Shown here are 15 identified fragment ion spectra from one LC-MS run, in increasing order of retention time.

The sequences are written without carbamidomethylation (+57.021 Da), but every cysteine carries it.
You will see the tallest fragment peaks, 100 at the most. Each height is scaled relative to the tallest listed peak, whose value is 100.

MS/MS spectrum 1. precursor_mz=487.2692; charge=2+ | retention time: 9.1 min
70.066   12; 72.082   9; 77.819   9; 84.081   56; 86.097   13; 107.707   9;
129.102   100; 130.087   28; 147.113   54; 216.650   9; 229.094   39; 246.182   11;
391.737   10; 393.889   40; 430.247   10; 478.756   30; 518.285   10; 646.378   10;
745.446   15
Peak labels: {"147.11": "y1", "518.29": "y4", "646.38": "y5", "745.45": "y6", "430.25": "y7 2+", "229.09": "b2", "129.10": "y1-H2O", "130.09": "y1-NH3", "478.76": "prec-NH3 2+", "72.08": "immonium V", "84.08": "immonium K-NH3", "86.10": "immonium L/I"}
Best candidate: NNVKEIEK, 0.99
From protein: Translin (A0A7M7Q1V5)
Residues whose order the peaks leave open: E5-E7

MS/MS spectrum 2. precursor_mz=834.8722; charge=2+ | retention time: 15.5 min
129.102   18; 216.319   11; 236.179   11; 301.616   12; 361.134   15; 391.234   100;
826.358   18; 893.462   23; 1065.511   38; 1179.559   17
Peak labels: {"391.23": "y3", "893.46": "y8", "1065.51": "y10", "1179.56": "y11", "361.13": "b4", "129.10": "y1-H2O", "826.36": "prec-NH3 2+"}
Best candidate: TGSDENGDGTESKPFK, 0.90
From protein: Asparagine--tRNA ligase, cytoplasmic (100117945, A0A7M7Q0Y8)
Residues whose order the peaks leave open: T1-D4, G7-D8, G9-K13, P14-K16

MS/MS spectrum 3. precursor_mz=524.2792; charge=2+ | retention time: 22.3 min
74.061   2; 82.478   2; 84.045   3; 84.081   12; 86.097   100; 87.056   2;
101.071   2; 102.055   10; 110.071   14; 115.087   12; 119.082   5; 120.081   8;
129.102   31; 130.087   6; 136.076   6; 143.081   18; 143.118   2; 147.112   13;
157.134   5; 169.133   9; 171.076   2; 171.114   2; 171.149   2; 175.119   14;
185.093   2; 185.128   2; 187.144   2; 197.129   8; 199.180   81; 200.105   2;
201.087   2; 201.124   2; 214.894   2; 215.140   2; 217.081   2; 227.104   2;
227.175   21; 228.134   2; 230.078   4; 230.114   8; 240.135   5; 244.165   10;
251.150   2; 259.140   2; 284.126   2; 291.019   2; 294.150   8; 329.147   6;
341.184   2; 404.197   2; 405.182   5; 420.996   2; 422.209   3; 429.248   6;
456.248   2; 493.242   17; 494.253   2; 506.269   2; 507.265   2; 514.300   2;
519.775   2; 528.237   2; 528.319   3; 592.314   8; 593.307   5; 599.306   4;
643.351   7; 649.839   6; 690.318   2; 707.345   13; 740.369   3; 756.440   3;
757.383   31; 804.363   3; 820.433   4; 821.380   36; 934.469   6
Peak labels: {"147.11": "y1", "294.15": "y2", "422.21": "y3", "493.24": "y4", "592.31": "y5", "707.35": "y6", "821.38": "y7", "934.47": "y8", "227.18": "b2", "456.25": "b4", "129.10": "y1-H2O", "130.09": "y1-NH3", "404.20": "y3-H2O", "405.18": "y3-NH3", "429.25": "y4-CH4SO", "528.32": "y5-CH4SO", "690.32": "y6-NH3", "757.38": "y7-CH4SO", "804.36": "y7-NH3", "199.18": "a2", "143.12": "int(VA-CO)", "171.11": "int(VA)", "200.11": "int(AQ)", "228.13": "int(IN)", "230.08": "int(ND)", "329.15": "int(NDV)", "84.05": "immonium Q-NH3", "84.08": "immonium K-NH3", "86.10": "immonium L/I", "87.06": "immonium N", "101.07": "immonium Q"}
Best candidate: IINDVAQM[+15.9949]K, 0.99
From protein: Presequence protease, mitochondrial (100120144, A0A7M7G4T9)
Residues whose order the peaks leave open: none

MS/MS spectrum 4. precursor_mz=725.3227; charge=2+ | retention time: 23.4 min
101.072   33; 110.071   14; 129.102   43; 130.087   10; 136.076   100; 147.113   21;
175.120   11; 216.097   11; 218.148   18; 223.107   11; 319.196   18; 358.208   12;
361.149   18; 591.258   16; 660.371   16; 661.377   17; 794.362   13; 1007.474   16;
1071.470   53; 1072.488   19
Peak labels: {"147.11": "y1", "218.15": "y2", "319.20": "y3", "794.36": "y7", "1071.47": "y10", "129.10": "y1-H2O", "130.09": "y1-NH3", "1007.47": "y10-CH4SO", "591.26": "y11-H2O 2+", "361.15": "b3-H2O", "223.11": "a2", "216.10": "int(SQ)", "101.07": "immonium Q", "136.08": "immonium Y"}
Best candidate: YSQGGYDNM[+15.9949]VTAK, 0.90
From protein: ER membrane protein complex subunit 2 (100119539, A0A7M7G4M1)
Residues whose order the peaks leave open: Y1-Q3, G4-Y6, D7-V10

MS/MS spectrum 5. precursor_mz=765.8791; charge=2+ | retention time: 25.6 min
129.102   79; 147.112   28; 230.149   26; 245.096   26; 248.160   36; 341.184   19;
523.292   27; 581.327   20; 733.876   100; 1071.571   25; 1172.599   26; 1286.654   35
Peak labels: {"147.11": "y1", "248.16": "y2", "1071.57": "y9", "1172.60": "y10", "1286.65": "y11", "245.10": "b2", "129.10": "y1-H2O", "230.15": "y2-H2O", "733.88": "prec-CH4SO 2+"}
Best candidate: M[+15.9949]PNTTTEHELLTK, 0.90
Residues whose order the peaks leave open: M1-P2, T5-L11

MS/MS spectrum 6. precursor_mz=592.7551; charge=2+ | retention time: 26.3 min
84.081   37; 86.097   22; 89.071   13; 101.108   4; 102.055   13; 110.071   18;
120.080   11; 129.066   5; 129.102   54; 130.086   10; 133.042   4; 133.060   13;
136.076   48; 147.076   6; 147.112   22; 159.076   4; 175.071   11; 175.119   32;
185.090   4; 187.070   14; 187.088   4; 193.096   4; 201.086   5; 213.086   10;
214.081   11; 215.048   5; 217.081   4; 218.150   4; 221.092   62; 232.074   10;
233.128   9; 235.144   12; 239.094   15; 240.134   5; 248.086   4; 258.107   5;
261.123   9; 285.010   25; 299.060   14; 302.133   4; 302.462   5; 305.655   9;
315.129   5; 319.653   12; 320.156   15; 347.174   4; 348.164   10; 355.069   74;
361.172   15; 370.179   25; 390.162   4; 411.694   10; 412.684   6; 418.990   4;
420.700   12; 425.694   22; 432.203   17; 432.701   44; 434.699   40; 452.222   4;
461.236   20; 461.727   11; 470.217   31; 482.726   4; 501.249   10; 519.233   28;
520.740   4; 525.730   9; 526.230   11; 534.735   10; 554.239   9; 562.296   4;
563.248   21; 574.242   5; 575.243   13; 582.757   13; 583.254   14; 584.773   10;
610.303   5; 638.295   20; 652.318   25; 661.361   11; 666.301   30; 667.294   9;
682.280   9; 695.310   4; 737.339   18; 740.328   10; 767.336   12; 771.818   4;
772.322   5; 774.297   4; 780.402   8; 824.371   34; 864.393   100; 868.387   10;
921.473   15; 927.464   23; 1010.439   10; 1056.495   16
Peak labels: {"175.12": "y1", "432.20": "y3", "519.23": "y4", "666.30": "y5", "737.34": "y6", "824.37": "y7", "412.68": "y7 2+", "1010.44": "y9", "175.07": "b2", "214.08": "b3-H2O", "147.08": "a2", "102.06": "immonium E", "120.08": "immonium F", "133.04": "immonium C(cam)"}
Best candidate: SSGESAFSPCR, 0.90
From protein: NADH dehydrogenase [ubiquinone] 1 alpha subcomplex subunit 8 (A0A7M6UM80)
Residues whose order the peaks leave open: G3-E4, P9-C10

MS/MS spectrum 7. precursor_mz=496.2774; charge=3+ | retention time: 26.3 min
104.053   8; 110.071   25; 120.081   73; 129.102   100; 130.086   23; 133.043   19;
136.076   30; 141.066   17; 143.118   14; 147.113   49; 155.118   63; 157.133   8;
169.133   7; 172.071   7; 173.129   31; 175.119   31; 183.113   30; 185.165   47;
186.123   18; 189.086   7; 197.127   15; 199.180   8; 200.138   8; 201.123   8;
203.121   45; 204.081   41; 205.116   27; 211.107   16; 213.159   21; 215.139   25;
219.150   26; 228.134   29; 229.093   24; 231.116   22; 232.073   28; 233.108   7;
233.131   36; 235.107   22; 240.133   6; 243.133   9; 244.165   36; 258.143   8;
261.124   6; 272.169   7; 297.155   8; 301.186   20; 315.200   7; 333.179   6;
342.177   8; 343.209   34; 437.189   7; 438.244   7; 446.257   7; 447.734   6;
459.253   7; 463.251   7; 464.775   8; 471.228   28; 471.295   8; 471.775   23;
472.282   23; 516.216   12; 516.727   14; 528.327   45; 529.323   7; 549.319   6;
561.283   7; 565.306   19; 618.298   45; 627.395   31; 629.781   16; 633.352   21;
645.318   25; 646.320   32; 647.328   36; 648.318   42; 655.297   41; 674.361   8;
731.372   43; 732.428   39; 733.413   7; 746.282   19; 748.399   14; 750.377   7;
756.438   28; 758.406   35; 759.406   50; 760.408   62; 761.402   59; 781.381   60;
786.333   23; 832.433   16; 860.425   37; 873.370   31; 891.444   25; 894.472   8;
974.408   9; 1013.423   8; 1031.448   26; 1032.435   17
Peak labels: {"175.12": "y1", "343.21": "y3", "471.30": "y4", "528.33": "y5", "627.40": "y6", "756.44": "y7", "471.23": "b4", "618.30": "b5", "731.37": "b6", "860.43": "b7", "832.43": "a7", "120.08": "immonium F"}
Best candidate: RANEFIEVGKPAR, 0.99
From protein: Eukaryotic translation initiation factor 3 subunit A (100116055, A0A7M7GFH7)
Residues whose order the peaks leave open: R1-E4, P11-A12

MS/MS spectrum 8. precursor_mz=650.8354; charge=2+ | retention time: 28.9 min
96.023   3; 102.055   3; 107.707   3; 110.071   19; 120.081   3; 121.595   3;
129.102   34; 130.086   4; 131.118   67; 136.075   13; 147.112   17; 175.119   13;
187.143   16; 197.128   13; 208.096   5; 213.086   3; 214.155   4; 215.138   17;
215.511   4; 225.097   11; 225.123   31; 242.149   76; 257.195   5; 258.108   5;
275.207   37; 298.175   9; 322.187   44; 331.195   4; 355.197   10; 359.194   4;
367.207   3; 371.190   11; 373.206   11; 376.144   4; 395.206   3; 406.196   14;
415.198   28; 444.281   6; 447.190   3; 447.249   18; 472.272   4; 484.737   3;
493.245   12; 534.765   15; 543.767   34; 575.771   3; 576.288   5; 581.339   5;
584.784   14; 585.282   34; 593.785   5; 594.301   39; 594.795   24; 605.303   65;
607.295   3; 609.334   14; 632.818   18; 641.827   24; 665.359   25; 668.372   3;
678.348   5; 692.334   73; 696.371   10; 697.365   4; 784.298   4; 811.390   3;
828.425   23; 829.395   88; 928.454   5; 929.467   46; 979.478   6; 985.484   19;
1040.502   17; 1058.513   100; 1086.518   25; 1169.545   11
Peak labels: {"175.12": "y1", "322.19": "y2", "605.30": "y5", "692.33": "y6", "829.40": "y7", "415.20": "y7 2+", "928.45": "y8", "985.48": "y9", "493.25": "y9 2+", "1086.52": "y10", "543.77": "y10 2+", "594.30": "y11 2+", "215.14": "b2", "373.21": "b4", "472.27": "b5", "609.33": "b6", "696.37": "b7", "979.48": "b10", "811.39": "y7-H2O", "406.20": "y7-H2O 2+", "484.74": "y9-NH3 2+", "534.77": "y10-H2O 2+", "585.28": "y11-H2O 2+", "197.13": "b2-H2O", "298.18": "b3-H2O", "355.20": "b4-H2O", "678.35": "b7-H2O", "187.14": "a2", "444.28": "a5", "581.34": "a6", "668.37": "a7", "641.83": "prec-H2O 2+", "225.10": "int(HS)", "359.19": "int(TTGV)", "395.21": "int(TGVH)", "102.06": "immonium E", "110.07": "immonium H", "120.08": "immonium F"}
Best candidate: ITTGVHSPGEFR, 0.99
From protein: Neprilysin-2 (100115299, A0A7M7H5N6)
Residues whose order the peaks leave open: P8-E10
Probable second peptide in the scan: LQETYAFGDKK [z=2] - y1 147.11, b2 242.15, y2 275.21, b3 371.19, y6 665.36, y7 828.43, y8 929.47, y9 1058.51

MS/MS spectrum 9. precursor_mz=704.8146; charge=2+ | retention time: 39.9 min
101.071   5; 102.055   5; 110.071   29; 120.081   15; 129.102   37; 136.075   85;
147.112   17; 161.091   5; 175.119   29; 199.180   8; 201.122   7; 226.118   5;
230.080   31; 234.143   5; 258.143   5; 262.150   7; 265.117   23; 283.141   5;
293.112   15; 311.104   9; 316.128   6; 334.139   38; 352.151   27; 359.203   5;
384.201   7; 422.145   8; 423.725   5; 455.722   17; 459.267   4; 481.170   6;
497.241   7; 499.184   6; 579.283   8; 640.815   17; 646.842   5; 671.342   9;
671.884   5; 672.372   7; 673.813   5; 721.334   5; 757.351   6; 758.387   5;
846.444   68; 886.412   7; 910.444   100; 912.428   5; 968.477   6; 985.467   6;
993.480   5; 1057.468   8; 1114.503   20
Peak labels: {"175.12": "y1", "910.44": "y7", "455.72": "y7 2+", "1057.47": "y8", "352.15": "b3", "499.18": "b4", "846.44": "y7-CH4SO", "423.73": "y7-CH4SO 2+", "993.48": "y8-CH4SO", "334.14": "b3-H2O", "481.17": "b4-H2O", "161.09": "a2", "265.12": "int(TY)", "311.10": "int(YM[+15.9949])", "136.08": "immonium Y"}
Best candidate: STYM[+15.9949]PM[+15.9949]TNYLR, 0.90
From protein: Phospholipase A-2-activating protein (100122476, A0A7M7G7F3)
Residues whose order the peaks leave open: S1-Y3, P5-L10

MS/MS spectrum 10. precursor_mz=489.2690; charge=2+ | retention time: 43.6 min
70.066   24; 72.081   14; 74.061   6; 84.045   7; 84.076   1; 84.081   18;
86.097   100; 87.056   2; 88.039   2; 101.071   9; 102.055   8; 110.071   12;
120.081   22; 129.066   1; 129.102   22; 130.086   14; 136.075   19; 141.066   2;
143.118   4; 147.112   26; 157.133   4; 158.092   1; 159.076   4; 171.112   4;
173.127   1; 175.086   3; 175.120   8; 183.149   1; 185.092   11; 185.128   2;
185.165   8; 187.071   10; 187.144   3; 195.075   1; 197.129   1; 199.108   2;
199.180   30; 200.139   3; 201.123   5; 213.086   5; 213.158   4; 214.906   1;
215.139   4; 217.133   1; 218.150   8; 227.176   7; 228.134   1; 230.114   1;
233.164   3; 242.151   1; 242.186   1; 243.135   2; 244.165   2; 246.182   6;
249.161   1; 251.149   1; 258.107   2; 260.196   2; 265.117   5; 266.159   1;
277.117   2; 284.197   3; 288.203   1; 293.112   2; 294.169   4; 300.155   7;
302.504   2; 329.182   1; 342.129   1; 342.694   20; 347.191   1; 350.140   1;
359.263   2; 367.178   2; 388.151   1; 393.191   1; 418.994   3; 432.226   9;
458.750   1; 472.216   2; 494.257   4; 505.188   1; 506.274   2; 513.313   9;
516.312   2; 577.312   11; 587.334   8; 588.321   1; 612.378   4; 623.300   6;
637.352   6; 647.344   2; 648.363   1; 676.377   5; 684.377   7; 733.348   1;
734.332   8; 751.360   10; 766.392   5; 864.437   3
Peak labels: {"147.11": "y1", "218.15": "y2", "347.19": "y3", "494.26": "y4", "623.30": "y5", "751.36": "y6", "864.44": "y7", "227.18": "b2", "129.10": "y1-H2O", "130.09": "y1-NH3", "200.14": "y2-H2O", "201.12": "y2-NH3", "329.18": "y3-H2O", "733.35": "y6-H2O", "734.33": "y6-NH3", "367.18": "y6-H2O 2+", "199.18": "a2", "84.05": "immonium E-H2O", "84.08": "immonium K-NH3", "86.10": "immonium L/I", "101.07": "immonium Q", "102.06": "immonium E", "120.08": "immonium F"}
Best candidate: LLQEFEAK, 0.99
From protein: Tripeptidyl-peptidase 2 (100122357, A0A7M7IQV3)
Residues whose order the peaks leave open: none

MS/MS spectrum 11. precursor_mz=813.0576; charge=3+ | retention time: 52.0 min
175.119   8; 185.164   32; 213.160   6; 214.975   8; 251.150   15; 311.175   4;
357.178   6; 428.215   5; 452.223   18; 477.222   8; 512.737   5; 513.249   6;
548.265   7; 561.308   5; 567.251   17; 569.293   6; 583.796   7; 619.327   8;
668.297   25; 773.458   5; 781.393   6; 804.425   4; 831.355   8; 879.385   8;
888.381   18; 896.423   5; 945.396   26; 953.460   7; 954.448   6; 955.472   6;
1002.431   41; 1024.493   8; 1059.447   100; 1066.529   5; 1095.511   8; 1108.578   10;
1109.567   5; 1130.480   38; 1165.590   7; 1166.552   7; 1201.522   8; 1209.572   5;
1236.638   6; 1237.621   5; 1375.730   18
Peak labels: {"175.12": "y1", "452.22": "y3", "567.25": "y4", "668.30": "y5", "831.36": "y6", "888.38": "y7", "945.40": "y8", "1002.43": "y9", "1059.45": "y10", "1130.48": "y11", "1201.52": "y12", "213.16": "b2", "773.46": "b7", "1108.58": "b10", "1165.59": "b11", "1236.64": "b12", "185.16": "a2", "251.15": "int(IH)"}
Best candidate: VLPIHNVGYDGAAAGGGGYTDYNR, 0.99
Residues whose order the peaks leave open: V1-L2, P3-V7, G8-D10, Y22-N23

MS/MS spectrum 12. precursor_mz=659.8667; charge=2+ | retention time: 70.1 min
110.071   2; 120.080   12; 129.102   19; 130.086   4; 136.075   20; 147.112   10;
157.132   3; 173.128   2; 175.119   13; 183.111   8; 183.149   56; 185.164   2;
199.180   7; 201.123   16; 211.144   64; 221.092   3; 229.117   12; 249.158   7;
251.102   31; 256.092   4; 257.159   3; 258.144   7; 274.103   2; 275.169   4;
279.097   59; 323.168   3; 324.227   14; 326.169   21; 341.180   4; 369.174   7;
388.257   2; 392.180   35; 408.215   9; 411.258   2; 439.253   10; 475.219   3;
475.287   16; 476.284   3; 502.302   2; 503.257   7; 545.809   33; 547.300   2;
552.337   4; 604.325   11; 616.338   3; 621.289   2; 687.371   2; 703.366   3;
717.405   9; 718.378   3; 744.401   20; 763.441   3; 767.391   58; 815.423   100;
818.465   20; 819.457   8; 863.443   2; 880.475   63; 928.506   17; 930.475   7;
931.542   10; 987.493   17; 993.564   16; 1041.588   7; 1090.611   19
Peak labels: {"147.11": "y1", "275.17": "y2", "388.26": "y3", "475.29": "y4", "604.33": "y5", "767.39": "y6", "880.48": "y7", "993.56": "y8", "1090.61": "y9", "545.81": "y9 2+", "229.12": "b2", "326.17": "b3", "439.25": "b4", "552.34": "b5", "129.10": "y1-H2O", "130.09": "y1-NH3", "257.16": "y2-H2O", "258.14": "y2-NH3", "863.44": "y7-NH3", "201.12": "a2", "411.26": "a4", "324.23": "int(PLI)", "703.37": "int(PLIYES)", "136.08": "immonium Y"}
Best candidate: LDPLIYESLQK, 0.99
From protein: RuvB-like helicase (A0A7M7QZV2)
Residues whose order the peaks leave open: L1-D2

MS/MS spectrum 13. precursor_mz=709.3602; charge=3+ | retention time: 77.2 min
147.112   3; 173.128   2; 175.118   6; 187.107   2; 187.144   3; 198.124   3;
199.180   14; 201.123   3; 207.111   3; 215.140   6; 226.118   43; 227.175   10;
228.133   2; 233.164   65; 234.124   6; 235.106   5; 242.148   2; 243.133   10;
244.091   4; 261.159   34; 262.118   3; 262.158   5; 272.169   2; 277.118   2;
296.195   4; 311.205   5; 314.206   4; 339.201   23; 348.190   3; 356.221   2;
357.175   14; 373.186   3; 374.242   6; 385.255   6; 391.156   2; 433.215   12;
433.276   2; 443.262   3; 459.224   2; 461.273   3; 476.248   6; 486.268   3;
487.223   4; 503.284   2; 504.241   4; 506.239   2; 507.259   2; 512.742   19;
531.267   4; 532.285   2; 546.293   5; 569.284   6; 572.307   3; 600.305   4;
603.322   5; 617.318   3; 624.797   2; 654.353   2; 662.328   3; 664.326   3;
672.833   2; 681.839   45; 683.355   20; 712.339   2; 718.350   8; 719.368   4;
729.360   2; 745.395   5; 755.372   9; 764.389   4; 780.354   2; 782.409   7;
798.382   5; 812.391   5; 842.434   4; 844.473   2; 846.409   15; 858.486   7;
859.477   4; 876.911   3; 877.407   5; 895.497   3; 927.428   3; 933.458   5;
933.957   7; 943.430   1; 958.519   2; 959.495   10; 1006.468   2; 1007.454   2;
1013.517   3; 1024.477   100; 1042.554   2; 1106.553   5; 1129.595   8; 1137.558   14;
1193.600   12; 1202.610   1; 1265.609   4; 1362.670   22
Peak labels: {"175.12": "y1", "433.22": "y4", "546.29": "y5", "683.36": "y6", "798.38": "y7", "927.43": "y8", "1024.48": "y9", "512.74": "y9 2+", "1137.56": "y10", "569.28": "y10 2+", "1265.61": "y11", "1362.67": "y12", "681.84": "y12 2+", "755.37": "y13 2+", "812.39": "y14 2+", "876.91": "y15 2+", "933.46": "y16 2+", "261.16": "b2", "374.24": "b3", "503.28": "b4", "764.39": "b6", "1006.47": "y9-H2O", "1007.45": "y9-NH3", "624.80": "y11-NH3 2+", "672.83": "y12-H2O 2+", "600.31": "b5-NH3", "233.16": "a2", "198.12": "int(PQ-CO)", "199.18": "int(IL-CO)", "215.14": "int(LE-CO)", "226.12": "int(PQ)", "227.18": "int(IL)", "234.12": "int(NF-CO)", "242.15": "int(QI)", "243.13": "int(LE)", "244.09": "int(EN)", "262.12": "int(NF)", "339.20": "int(PQI)", "357.18": "int(LEN)", "373.19": "int(FPQ)", "391.16": "int(ENF)", "486.27": "int(FPQI)", "504.24": "int(LENF)", "877.41": "y15 2+ isotope", "933.96": "y16 2+ isotope"}
Best candidate: FILENFPQIPEDHIGNSR, 0.99
From protein: Fatty acid synthase (A0A7M7H896)
Residues whose order the peaks leave open: F1-I2, G15-S17

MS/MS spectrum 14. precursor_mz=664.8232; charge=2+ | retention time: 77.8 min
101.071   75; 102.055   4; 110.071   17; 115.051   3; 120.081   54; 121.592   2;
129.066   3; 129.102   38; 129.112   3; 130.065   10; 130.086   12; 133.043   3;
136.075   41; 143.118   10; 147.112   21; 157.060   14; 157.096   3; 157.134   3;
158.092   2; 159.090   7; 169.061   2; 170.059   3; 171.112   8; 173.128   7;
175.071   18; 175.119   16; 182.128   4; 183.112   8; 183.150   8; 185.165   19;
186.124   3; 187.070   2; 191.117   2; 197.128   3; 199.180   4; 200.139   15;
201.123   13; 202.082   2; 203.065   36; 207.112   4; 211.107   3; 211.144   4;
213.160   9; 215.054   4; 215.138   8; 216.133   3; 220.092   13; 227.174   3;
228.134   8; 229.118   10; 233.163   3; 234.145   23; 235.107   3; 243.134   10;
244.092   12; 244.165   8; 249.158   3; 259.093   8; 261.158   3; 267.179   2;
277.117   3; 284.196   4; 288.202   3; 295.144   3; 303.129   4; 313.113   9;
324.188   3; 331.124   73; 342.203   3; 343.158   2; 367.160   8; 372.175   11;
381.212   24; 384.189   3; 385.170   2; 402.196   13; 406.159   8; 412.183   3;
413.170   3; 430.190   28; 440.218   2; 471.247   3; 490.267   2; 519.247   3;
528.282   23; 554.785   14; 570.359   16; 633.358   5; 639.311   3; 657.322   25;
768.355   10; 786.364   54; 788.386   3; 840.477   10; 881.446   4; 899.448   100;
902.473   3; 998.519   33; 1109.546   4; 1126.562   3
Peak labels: {"147.11": "y1", "234.15": "y2", "381.21": "y3", "528.28": "y4", "657.32": "y5", "786.36": "y6", "899.45": "y7", "998.52": "y8", "203.07": "b2", "331.12": "b3", "430.19": "b4", "129.10": "y1-H2O", "130.09": "y1-NH3", "216.13": "y2-H2O", "639.31": "y5-H2O", "768.36": "y6-H2O", "385.17": "y6-NH3 2+", "881.45": "y7-H2O", "1109.55": "y9-NH3", "554.79": "y9-H2O 2+", "313.11": "b3-H2O", "412.18": "b4-H2O", "175.07": "a2", "303.13": "a3", "402.20": "a4", "185.17": "int(VI-CO)", "200.14": "int(QV-CO)", "207.11": "int(FS-CO)", "213.16": "int(VI)", "215.14": "int(IE-CO)", "228.13": "int(QV)", "235.11": "int(FS)", "243.13": "int(IE)", "244.09": "int(DQ)", "259.09": "int(EE)", "277.12": "int(EF)", "295.14": "int(FF)", "324.19": "int(VIE-H2O)", "342.20": "int(VIE)", "343.16": "int(DQV)", "372.18": "int(IEE)", "406.16": "int(EEF)", "519.25": "int(IEEF)", "101.07": "immonium Q", "102.06": "immonium E", "120.08": "immonium F"}
Best candidate: SDQVIEEFFSK, 0.99
From protein: CFA20 domain-containing protein (A0A7M7LNP3)
Residues whose order the peaks leave open: S1-D2

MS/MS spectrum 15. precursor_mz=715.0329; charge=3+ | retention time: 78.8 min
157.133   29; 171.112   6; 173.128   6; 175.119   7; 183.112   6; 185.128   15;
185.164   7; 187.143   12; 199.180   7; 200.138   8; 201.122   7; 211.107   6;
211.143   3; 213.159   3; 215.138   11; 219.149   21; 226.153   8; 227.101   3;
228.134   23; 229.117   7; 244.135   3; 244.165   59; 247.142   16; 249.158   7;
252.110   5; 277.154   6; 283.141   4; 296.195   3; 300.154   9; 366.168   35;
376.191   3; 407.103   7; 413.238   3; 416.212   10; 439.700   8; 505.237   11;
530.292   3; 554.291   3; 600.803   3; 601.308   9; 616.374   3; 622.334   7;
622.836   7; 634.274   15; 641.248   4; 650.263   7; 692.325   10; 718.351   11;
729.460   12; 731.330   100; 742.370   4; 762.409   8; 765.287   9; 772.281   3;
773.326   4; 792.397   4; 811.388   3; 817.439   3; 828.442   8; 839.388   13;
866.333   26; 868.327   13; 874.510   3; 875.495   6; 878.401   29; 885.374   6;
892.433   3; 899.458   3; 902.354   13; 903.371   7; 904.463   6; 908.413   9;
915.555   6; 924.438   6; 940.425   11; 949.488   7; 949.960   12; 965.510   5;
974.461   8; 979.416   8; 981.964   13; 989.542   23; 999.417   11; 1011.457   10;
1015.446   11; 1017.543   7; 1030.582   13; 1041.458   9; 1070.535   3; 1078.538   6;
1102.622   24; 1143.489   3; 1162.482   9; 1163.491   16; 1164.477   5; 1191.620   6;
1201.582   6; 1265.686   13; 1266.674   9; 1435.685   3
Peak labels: {"175.12": "y1", "376.19": "y3", "505.24": "y4", "634.27": "y5", "731.33": "y6", "366.17": "y6 2+", "878.40": "y7", "439.70": "y7 2+", "1041.46": "y8", "228.13": "b2", "874.51": "b8", "989.54": "b9", "1102.62": "b10", "1265.69": "b11", "949.96": "y16-NH3 2+", "211.11": "b2-NH3", "200.14": "a2"}
Best candidate: LNPVHLTVDLYFPEENSR, 0.99
From protein: Cysteine and histidine-rich domain-containing protein (A0A7M6UVB2)
Residues whose order the peaks leave open: L1-N2, P3-V8, N16-S17
Probable second peptide in the scan: KIGDDYFCYITDCMDPK [z=3] - y2 244.17, y5 650.26, b6 692.33, y6 765.29, b7 839.39, y7 866.33, y8 979.42, b8 999.42, b9 1162.48

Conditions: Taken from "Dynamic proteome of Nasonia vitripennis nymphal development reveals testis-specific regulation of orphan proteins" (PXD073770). Species: Nasonia vitripennis. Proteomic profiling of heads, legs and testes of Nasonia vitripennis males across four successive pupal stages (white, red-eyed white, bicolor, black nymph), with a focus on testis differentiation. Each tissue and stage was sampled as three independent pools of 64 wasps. Proteolytic enzyme: trypsin. Source instrument: Q Exactive HF.